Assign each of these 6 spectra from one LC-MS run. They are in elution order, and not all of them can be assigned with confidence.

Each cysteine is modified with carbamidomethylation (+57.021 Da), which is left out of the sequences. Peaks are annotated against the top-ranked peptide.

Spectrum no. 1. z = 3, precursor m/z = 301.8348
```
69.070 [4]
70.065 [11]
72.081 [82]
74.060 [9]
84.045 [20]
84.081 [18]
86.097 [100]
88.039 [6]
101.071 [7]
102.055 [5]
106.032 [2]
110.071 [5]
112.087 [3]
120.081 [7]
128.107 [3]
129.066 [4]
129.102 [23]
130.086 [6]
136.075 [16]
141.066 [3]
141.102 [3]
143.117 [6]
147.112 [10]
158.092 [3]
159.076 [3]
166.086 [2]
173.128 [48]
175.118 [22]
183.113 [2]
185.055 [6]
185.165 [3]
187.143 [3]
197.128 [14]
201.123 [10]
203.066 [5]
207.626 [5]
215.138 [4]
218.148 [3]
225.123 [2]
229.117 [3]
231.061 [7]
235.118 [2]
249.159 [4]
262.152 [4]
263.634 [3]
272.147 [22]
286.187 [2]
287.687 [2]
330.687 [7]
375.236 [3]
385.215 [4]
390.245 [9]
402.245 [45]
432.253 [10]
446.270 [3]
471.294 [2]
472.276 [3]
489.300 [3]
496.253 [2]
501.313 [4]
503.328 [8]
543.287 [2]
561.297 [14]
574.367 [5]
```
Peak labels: imm. L/I 86.097, imm. V 72.081, y1-H2O 129.102, imm. K-NH3 84.081, y1 147.112, y1^2 74.060, y3 390.245, y4 503.328, y1-NH3 130.086, imm. D 88.039, y5 574.367, imm. R-NH3 112.087, y2-NH3 286.187, y5^2 287.687
Possible identities:
- VDDALSRK 0.45

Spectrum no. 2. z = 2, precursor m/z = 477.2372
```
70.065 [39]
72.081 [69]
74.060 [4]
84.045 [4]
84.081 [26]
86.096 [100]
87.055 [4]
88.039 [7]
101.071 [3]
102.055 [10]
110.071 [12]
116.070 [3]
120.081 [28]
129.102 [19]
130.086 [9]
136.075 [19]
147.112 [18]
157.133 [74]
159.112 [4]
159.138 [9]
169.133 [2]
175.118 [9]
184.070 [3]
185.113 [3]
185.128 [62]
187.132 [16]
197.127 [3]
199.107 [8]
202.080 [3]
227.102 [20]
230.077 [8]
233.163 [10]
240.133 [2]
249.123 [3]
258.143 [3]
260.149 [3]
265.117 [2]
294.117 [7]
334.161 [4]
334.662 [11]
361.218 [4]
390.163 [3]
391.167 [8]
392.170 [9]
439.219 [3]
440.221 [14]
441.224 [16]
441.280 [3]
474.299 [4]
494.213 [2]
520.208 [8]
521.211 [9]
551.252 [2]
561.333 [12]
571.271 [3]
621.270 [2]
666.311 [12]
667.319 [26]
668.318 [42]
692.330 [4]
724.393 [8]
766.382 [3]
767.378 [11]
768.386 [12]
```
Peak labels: imm. L/I 86.096, imm. V 72.081, imm. Y 136.075, y5 561.333, y1 175.118, y6 724.393, b2 230.077, imm. D 88.039, a1 87.055, y4 474.299, y3 361.218, a2 202.080
Possible identities:
- NDYSLSVR 0.70

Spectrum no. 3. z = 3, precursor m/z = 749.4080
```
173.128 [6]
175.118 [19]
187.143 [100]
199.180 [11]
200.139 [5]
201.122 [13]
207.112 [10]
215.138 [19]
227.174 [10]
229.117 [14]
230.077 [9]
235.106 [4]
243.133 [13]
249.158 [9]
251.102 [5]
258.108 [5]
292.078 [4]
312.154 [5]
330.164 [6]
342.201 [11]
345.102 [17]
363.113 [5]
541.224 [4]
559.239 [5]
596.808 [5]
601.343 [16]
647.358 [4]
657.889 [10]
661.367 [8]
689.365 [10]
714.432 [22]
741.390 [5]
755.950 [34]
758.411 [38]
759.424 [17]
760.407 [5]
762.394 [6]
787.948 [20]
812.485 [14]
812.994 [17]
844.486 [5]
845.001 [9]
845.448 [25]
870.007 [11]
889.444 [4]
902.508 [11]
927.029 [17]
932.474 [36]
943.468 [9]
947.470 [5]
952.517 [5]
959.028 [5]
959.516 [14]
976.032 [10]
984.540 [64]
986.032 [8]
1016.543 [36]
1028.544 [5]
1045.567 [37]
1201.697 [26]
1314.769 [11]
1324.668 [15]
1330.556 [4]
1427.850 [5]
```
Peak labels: -
Possible identities: no confident match

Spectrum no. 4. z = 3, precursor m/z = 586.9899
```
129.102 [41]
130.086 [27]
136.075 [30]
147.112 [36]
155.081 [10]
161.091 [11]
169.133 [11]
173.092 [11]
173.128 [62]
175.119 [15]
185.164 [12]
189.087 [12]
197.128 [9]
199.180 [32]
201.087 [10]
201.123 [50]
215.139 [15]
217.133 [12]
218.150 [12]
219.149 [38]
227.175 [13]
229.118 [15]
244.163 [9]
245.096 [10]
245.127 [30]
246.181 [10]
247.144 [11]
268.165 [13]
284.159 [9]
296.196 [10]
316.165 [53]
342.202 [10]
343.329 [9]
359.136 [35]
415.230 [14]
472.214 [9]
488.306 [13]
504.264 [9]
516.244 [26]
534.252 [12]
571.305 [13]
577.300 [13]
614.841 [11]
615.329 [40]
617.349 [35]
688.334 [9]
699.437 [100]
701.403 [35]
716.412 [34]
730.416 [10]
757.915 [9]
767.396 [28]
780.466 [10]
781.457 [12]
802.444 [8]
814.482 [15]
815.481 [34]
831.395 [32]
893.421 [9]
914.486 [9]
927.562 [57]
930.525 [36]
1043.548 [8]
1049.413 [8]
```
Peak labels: y1-H2O 129.102, y1 147.112, y5 617.349, y7 815.481, y6 716.412, b8 831.395, imm. Y 136.075, y1-NH3 130.086, b5-H2O 516.244, b5 534.252, a2 169.133, EIV internal 342.202, y4 504.264, b3 284.159, b2 197.128, b10 1043.548
Possible identities:
- VPSSYPAEIVVLDLEK 0.98
Elemental formula: C81H131N17O26
From protein: DHRS7B (MEDL_14234, A0A8S3R352)

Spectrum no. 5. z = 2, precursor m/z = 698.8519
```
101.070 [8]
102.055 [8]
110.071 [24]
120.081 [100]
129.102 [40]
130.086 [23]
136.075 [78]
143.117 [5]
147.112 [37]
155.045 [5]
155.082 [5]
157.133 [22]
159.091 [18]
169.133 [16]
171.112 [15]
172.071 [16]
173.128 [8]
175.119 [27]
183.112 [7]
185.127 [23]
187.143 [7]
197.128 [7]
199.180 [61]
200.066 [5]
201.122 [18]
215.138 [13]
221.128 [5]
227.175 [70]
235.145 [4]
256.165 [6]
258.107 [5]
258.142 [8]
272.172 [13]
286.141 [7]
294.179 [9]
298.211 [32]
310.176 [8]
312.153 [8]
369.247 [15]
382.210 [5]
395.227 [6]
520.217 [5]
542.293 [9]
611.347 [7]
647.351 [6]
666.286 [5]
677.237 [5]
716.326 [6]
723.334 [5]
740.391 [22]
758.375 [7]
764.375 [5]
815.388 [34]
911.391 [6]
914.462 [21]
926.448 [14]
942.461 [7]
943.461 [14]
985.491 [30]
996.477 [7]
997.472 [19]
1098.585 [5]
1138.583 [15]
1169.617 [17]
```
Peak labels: -
Possible identities: unassigned
Some peaks fit a peptide that may have been co-isolated: LLAIAVGTDFTFK, charge 2, m/z 698.40; its peaks: y1 147.112, b2 227.175, y2 294.179, b3 298.211, y3 395.227, y6 758.375, y7 815.388, y8 914.462, y10 1098.585, y11 1169.617

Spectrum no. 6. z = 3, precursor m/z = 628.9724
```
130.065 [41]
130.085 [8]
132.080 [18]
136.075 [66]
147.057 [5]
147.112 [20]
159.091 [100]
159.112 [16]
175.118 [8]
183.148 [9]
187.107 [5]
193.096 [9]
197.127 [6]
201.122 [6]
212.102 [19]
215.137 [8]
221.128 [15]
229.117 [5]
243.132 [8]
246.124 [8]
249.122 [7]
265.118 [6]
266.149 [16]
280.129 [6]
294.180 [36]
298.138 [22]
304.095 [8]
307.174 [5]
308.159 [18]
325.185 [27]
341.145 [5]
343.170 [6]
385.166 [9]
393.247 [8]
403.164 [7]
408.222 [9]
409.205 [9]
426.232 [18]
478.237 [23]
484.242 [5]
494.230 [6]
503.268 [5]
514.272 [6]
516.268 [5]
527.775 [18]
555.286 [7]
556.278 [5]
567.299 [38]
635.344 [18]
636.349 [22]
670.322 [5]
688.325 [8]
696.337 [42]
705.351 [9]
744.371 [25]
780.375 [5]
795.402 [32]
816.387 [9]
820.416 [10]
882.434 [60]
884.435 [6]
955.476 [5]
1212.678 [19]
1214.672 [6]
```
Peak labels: -
Possible identities: no reliable match

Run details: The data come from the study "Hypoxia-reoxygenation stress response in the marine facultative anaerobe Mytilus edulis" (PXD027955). Organism of origin: Mytilus edulis. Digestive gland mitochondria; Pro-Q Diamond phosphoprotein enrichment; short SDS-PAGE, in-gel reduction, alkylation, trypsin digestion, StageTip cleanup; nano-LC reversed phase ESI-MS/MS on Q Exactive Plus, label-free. Enzyme: trypsin.